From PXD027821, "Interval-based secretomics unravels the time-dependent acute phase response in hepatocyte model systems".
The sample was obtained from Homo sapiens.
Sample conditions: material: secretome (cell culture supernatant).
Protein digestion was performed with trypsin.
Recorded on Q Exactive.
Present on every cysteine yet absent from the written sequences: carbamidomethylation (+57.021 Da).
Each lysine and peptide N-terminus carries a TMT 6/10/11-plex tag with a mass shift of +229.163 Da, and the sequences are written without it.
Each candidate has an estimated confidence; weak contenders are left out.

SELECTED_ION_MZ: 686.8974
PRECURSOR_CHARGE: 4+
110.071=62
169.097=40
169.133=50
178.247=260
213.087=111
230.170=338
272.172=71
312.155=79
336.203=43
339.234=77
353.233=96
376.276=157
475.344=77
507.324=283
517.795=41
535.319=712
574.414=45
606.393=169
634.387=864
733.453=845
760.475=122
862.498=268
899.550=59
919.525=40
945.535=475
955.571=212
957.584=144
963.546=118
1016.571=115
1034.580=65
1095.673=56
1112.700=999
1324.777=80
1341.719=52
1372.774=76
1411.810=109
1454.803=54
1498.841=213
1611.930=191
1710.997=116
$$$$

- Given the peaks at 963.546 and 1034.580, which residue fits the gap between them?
  The step is 71.034; alanine (A) has residue mass 71.037 and matches it.

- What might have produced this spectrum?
  HPAVVETAVISSPDPVRGEVVK (99%)

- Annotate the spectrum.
  376.276 y1
475.344 y2
574.414 y3
760.475 y5
1112.700 y8
1324.777 y10
1411.810 y11
1498.841 y12
1611.930 y13
1710.997 y14
535.319 b3
634.387 b4
733.453 b5
862.498 b6
963.546 b7
1034.580 b8
517.795 b8^2+
899.550 y6-NH3
1095.673 y8-NH3
945.535 b7-H2O
1016.571 b8-H2O
339.234 a1
507.324 a3
606.393 a4
169.097 PA internal
213.087 PD internal
312.155 DPV internal
110.071 imm(H)
230.170 tag ion

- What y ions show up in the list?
  y1, y2, y3, y5, y8, y10, y11, y12, y13 and y14.

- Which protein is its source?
  Acyl-coenzyme A synthetase ACSM2A, mitochondrial (ACSM2A, Q08AH3), residues 485 to 506 (other genes whose proteins hold it: 1).